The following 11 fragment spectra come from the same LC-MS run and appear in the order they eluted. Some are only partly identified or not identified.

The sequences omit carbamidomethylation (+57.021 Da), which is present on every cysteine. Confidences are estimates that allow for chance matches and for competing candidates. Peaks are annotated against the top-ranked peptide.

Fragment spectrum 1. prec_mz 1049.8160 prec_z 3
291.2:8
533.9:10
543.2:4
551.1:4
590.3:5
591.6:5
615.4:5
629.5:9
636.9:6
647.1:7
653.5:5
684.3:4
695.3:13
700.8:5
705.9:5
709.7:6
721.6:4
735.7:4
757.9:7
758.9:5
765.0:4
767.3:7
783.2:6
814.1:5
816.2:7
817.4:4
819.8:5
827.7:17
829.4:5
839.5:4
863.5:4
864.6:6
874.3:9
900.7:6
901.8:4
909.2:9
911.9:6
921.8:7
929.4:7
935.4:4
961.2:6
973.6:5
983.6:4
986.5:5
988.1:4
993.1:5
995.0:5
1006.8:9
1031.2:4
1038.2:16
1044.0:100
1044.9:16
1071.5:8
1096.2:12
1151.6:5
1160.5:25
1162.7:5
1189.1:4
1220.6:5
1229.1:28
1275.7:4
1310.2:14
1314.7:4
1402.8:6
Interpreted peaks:
y3 +GSK 291.2
y10 935.4
y14 1402.8
y18++ 909.2
y19++ +E 973.6
y24++ 1310.2
y28+++ 1006.8
b7 829.4
b9-H2O 1071.5
y12 or y22++ 1160.5
precursor-H2O+++ 1044.0
Candidate: EGNDLYHEMIESNVNKNPKENGGSAEGSK
Estimated probability: 90%
Other contenders: nothing close
Neutral mass: 3146.426 Da

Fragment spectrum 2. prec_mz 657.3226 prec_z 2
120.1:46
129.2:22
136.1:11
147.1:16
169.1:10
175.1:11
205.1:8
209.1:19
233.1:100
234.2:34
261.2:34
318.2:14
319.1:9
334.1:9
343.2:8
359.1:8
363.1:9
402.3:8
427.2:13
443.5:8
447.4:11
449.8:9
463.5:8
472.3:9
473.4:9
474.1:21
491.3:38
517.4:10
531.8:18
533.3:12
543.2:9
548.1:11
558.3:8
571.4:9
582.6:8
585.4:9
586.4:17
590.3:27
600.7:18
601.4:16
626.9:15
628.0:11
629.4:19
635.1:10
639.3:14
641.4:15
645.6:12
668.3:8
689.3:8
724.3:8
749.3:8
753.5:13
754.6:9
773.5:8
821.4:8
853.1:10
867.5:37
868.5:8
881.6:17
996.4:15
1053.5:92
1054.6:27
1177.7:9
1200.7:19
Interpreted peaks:
y1 +K 147.1
y3 +ES 363.1
y4 +Q 491.3
y5 +V 590.3
y6 +Y 753.5
y7 +N 867.5
y8 +E 996.4
y9 +G 1053.5
y10 +F 1200.7
y10++ 600.7
b2 +IF 261.2
b3 +G 318.2
b4 +E 447.4
b6 +NY 724.3
y1-H2O 129.2
b5-H2O 543.2
a2 233.1
a5 533.3
imm F 120.1
imm Y 136.1
y7 isotope 868.5
y9 isotope 1054.6
Candidate: IFGENYVQESK
Estimated probability: 50%
Other contenders: LFGENYVQESK, probability 50%
Leucine and isoleucine cannot be told apart here.
Neutral mass: 1312.631 Da

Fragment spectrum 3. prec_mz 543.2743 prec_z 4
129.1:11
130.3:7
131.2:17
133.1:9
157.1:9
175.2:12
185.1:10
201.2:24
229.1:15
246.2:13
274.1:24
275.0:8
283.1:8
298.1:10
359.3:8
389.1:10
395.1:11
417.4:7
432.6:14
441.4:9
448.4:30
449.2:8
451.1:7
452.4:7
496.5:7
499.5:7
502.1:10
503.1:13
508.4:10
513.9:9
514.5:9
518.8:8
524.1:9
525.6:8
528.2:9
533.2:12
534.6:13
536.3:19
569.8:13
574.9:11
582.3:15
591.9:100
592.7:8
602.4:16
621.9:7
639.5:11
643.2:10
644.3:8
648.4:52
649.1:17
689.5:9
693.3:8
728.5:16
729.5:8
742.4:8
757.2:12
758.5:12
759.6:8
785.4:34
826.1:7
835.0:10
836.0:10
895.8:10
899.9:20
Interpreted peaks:
y1 +R 175.2
y5 602.4
y7 +GV 758.5
y8++ +H 448.4
y11++ +TGE 591.9
y12++ +L 648.4
y13++ +C 728.5
y14++ +G 757.2
y16++ +VG 835.0
b2 +LC 274.1
y16-H2O++ 826.1
b10-H2O++ 536.3
a2 246.2
Candidate: LCVEVGGCLTGEHGVGIEKR
Estimated probability: 99%
Other contenders: nothing close
Neutral mass: 2169.068 Da

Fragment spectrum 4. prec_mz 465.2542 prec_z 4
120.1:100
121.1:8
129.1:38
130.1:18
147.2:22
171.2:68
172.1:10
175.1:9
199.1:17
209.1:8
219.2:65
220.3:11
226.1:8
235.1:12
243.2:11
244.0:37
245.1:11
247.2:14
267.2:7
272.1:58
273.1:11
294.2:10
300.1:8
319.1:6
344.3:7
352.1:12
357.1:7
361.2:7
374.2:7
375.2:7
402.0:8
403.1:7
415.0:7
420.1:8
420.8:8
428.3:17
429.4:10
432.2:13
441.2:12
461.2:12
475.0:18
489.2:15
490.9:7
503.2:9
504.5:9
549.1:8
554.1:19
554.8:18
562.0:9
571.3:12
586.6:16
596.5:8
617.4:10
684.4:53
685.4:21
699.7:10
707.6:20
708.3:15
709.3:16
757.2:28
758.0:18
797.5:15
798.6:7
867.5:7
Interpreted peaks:
y1 +K 147.2
y2 +F 294.2
y3 +F 441.2
y6 +GAD 684.4
y7 +I 797.5
y10++ +MDK 586.6
y12++ +NK 707.6
y13++ +V 757.2
b2 +VV 199.1
b6++ 344.3
b13++ 709.3
y1-H2O 129.1
a2 171.2
imm F 120.1
y6 isotope 685.4
y7 isotope 798.6
Candidate: VVFVNKMDKIGADFFK
Estimated probability: 99%
Other contenders: nothing close
Neutral mass: 1856.988 Da

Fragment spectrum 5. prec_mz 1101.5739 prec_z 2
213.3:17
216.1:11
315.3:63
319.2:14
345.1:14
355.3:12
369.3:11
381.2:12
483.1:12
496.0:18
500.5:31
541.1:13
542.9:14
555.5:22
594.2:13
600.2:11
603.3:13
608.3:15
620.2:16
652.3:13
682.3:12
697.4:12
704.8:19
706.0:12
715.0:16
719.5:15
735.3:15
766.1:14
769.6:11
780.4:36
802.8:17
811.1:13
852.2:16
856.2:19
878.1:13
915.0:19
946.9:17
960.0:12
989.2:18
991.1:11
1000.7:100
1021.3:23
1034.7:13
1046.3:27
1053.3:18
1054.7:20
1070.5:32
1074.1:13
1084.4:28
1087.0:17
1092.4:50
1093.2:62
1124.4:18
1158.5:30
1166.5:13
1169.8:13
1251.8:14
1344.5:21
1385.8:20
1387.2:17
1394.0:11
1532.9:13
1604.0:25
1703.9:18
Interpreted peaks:
y3 +PAK 315.3
y10 1054.7
y11 +D 1169.8
y13 +TD 1385.8
y14 +F 1532.9
y19++ 1000.7
b4-H2O 369.3
y5 or b5 500.5
y15++ or b15++ 802.8
y16++ or b16++ 852.2
y15 or b15 1604.0
precursor-H2O++ 1092.4
Candidate: TTPSIVAFTDDGERLVGQPAK
Estimated probability: 90%
Other contenders: nothing close
Neutral mass: 2201.133 Da

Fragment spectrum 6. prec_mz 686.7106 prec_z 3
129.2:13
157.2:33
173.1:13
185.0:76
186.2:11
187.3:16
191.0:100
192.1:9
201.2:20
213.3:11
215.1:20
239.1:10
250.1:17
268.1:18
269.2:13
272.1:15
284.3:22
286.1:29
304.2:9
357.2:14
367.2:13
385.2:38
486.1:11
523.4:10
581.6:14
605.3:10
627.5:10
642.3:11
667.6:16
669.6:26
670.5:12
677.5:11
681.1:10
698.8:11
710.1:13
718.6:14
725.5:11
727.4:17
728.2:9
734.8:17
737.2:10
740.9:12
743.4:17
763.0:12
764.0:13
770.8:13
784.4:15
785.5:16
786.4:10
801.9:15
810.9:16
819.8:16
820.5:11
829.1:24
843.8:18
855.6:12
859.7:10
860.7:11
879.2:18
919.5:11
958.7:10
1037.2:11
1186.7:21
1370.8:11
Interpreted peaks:
y2 +TA 191.0
y3 +L 304.2
b2 +IA 185.0
b3 +V 284.3
b4 +T 385.2
b14 1370.8
y2-H2O 173.1
y3-H2O 286.1
b4-H2O 367.2
b15-H2O++ 725.5
a2 157.2
a4 357.2
y15++ or b8-H2O 743.4
Candidate: IAVTSTMGPGVKVEPSTVLTA
Estimated probability: 90%
Other contenders: nothing close
Neutral mass: 2057.110 Da

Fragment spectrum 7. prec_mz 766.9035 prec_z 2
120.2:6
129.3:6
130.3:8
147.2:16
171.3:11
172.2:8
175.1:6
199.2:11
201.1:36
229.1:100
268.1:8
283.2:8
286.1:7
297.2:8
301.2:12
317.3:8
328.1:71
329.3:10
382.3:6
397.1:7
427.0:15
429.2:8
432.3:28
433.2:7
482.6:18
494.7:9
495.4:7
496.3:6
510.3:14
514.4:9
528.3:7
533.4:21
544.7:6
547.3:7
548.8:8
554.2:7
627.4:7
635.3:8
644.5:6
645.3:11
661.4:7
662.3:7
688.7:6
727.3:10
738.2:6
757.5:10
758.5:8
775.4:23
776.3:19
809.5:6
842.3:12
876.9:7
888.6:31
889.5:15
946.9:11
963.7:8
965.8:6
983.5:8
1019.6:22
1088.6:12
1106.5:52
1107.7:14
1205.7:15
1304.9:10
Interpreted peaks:
y1 +K 147.2
y9 1106.5
y10 +V 1205.7
y11 +V 1304.9
b2 +NN 229.1
b3 +V 328.1
y9-H2O 1088.6
a2 201.1
y9 isotope 1107.7
Candidate: NNVVNTMRLWSAK
Estimated probability: 60%
Other contenders: nothing close
Neutral mass: 1531.792 Da

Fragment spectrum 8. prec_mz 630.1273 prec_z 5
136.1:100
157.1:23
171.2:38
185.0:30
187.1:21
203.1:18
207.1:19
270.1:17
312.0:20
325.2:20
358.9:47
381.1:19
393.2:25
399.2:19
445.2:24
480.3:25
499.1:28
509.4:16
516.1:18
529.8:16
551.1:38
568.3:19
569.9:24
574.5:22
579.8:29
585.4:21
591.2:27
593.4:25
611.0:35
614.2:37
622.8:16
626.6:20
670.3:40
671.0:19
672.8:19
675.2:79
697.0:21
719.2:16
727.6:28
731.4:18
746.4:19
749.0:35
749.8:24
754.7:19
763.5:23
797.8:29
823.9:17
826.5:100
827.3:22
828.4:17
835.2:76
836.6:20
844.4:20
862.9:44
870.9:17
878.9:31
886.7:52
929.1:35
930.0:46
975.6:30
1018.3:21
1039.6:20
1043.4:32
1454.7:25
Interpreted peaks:
y12++ 727.6
y15++ +GGT 835.2
y16++ +S 878.9
y17++ +T 929.1
y19++ +DI 1043.4
b2 +AL 185.0
b6 585.4
a2 157.1
y11++ or a7 670.3
precursor-H2O^5 626.6
imm Y 136.1
Candidate: ALADTIISGGYDITSGGTDNHLMLVDLQKK
Estimated probability: 90%
Other contenders: nothing close
Neutral mass: 3145.600 Da

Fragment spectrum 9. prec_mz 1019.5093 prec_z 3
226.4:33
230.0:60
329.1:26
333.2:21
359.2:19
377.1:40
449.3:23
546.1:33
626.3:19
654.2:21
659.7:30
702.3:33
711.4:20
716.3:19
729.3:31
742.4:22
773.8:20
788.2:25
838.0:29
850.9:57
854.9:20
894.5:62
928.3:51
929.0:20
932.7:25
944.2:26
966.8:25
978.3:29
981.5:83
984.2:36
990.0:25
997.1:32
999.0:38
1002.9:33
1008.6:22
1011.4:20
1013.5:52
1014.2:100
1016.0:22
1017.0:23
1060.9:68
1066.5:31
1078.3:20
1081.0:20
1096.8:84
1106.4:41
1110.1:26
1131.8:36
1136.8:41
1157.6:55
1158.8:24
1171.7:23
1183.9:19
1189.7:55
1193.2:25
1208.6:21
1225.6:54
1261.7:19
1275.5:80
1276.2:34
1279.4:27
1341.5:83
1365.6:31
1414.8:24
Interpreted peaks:
y4 329.1
y7 +RPE 711.4
y14++ 773.8
y19++ 1060.9
y21++ +AA 1131.8
y24++ +TAD 1275.5
y27+++ +NFM 981.5
b2 +DN 230.0
b3 +F 377.1
b12 1341.5
b17++ 928.3
b18++ +I 984.2
b27+++ 990.0
b3-H2O 359.2
precursor-H2O+++ 1013.5
Candidate: DNFMTADAAKEFGLIDDILHKRPEPAAA
Estimated probability: 90%
Other contenders: nothing close
Neutral mass: 3055.506 Da

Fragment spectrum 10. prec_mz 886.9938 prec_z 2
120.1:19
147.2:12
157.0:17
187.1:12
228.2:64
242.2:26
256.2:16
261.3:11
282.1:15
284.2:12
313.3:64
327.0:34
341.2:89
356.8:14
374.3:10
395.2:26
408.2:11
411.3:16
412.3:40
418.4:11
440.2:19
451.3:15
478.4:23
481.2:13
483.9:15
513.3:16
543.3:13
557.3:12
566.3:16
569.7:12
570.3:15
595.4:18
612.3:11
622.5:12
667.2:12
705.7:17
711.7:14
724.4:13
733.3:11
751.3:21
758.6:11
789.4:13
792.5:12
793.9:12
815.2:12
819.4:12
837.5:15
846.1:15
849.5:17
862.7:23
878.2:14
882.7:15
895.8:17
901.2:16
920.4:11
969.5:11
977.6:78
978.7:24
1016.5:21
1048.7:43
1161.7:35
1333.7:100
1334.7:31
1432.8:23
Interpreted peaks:
y1 +K 147.2
y4 +FAL 478.4
y7 +EEI 849.5
y8 +A 920.4
y9 +G 977.6
y10 +A 1048.7
y11 +L 1161.7
y13 +GD 1333.7
y14 +V 1432.8
y17++ +GAL 837.5
b3 +VGA 228.2
b4 +L 341.2
b5 +V 440.2
b7 +GD 612.3
y2-H2O 242.2
a5 412.3
y3-H2O or a4 313.3
precursor-H2O++ 878.2
imm F 120.1
y9 isotope 978.7
y13 isotope 1334.7
Candidate: VGALVGDLAGAEEIFALK
Estimated probability: 99%
Other contenders: nothing close
Neutral mass: 1771.973 Da

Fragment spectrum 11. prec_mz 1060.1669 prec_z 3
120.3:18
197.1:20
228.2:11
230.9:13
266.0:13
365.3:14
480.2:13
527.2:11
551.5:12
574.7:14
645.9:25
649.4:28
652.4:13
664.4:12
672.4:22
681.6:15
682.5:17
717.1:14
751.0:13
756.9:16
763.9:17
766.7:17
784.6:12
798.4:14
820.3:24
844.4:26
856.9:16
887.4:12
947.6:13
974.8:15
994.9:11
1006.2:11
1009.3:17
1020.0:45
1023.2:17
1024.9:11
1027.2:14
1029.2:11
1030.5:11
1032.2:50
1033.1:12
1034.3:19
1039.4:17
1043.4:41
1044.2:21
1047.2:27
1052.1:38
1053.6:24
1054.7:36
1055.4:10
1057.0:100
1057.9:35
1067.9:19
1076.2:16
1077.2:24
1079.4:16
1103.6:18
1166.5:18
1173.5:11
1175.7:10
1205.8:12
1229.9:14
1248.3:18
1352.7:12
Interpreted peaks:
y3 +AFK 365.3
y4 +D 480.2
y5 +A 551.5
y6 +L 664.4
y12++ 672.4
y20++ 1057.0
b11 1009.3
Candidate: STFAANAFAAGGIEAIGNDGFSDMQALADAFK
Estimated probability: 40%
Other contenders: nothing close
Neutral mass: 3177.479 Da

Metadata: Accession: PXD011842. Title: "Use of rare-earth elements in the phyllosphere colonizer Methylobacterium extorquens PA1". The sample was obtained from Methylorubrum extorquens PA1. The sample: strain: PA1; material: bacterial cells. Protease used: trypsin. The peptide ions were fragmented by HCD; the mass spectrometer was Orbitrap Fusion. MS2 resolution: low (0.5 m/z tolerance).